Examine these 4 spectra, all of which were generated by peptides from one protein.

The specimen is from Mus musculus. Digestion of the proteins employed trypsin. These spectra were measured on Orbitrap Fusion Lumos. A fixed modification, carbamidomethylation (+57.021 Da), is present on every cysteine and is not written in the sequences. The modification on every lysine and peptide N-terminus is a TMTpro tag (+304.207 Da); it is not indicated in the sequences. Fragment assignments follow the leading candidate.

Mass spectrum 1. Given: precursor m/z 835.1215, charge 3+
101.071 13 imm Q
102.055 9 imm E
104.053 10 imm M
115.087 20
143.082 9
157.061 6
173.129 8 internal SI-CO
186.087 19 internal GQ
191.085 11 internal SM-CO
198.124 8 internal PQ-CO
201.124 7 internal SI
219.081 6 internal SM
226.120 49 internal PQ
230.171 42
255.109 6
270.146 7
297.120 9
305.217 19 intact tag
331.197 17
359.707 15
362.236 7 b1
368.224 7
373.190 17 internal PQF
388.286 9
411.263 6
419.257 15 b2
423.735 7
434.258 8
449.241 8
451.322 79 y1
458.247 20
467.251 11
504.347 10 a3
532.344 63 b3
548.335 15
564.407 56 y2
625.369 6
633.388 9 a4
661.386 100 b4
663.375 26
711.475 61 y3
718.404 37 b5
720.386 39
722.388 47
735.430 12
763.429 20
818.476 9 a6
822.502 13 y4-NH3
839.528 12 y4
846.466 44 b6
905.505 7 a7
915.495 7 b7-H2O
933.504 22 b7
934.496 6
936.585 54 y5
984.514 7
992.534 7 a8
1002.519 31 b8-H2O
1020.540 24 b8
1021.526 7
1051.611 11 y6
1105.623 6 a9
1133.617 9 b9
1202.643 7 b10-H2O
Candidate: GGLEGQSSISMTDPQFLK
Confidence in the match: 0.99
Not ruled out: n/a

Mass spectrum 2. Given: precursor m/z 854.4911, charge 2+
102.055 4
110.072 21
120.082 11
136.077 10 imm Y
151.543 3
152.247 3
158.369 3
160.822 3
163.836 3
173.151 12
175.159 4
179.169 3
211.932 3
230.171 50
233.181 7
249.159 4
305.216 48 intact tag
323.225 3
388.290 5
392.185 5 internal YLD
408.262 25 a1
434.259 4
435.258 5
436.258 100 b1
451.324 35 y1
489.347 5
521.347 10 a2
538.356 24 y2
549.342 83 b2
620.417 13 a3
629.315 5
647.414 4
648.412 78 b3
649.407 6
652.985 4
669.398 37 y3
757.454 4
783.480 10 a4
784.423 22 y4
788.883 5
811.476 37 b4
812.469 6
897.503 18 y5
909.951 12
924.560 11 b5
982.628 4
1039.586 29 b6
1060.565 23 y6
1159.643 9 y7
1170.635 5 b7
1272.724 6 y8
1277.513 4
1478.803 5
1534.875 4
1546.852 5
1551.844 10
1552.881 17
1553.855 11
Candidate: MLVYLDMSK
Confidence in the match: 0.99
Not ruled out: n/a

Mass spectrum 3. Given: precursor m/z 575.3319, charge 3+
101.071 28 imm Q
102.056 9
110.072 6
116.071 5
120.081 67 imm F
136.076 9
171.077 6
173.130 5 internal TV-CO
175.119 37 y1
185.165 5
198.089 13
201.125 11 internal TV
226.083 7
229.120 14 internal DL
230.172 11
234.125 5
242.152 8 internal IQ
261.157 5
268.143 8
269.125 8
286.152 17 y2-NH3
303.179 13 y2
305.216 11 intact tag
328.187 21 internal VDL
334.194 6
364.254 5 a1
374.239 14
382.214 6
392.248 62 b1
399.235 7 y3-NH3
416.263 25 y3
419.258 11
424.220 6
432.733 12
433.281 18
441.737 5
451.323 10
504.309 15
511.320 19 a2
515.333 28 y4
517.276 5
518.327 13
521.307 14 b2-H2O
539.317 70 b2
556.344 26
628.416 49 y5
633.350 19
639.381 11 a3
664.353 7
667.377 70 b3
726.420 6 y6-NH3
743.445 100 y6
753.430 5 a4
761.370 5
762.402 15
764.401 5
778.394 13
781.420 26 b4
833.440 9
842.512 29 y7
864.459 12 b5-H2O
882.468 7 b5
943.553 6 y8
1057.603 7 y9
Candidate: SFQNTVDLVIQR
Confidence in the match: 0.99
Not ruled out: n/a

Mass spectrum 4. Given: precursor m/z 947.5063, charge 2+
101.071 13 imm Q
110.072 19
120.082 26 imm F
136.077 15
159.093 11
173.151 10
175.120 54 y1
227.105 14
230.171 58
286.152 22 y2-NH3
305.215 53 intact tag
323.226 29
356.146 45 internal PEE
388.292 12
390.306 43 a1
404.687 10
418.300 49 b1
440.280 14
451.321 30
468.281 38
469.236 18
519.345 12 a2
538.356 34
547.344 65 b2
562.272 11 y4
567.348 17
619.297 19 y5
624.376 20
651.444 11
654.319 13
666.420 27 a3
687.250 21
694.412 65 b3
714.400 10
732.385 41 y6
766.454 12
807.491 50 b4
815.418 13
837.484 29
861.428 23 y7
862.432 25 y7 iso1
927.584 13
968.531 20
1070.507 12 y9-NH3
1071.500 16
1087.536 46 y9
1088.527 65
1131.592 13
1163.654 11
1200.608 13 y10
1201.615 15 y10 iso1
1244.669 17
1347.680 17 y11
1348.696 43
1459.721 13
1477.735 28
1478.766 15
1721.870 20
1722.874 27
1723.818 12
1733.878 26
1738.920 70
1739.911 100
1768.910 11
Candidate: LEFLPEEIGQMQR
Confidence in the match: 0.90
Not ruled out: n/a
Further peaks fit a co-eluting peptide: YVGAAAMYLISK/2 at m/z 948.06, with y1 451.321, y2 538.356, b2 567.348, b6 837.484, y5 927.584, b8 1131.592, b9 1244.669

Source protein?
Leucine-rich repeat-containing protein 7 (Lrrc7, Q80TE7).

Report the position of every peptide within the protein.
MLVYLDMSK (231-239), LEFLPEEIGQMQR (357-369), GGLEGQSSISMTDPQFLK (1150-1167), SFQNTVDLVIQR (1475-1486).

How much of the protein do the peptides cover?
3% (52 of 1490 residues).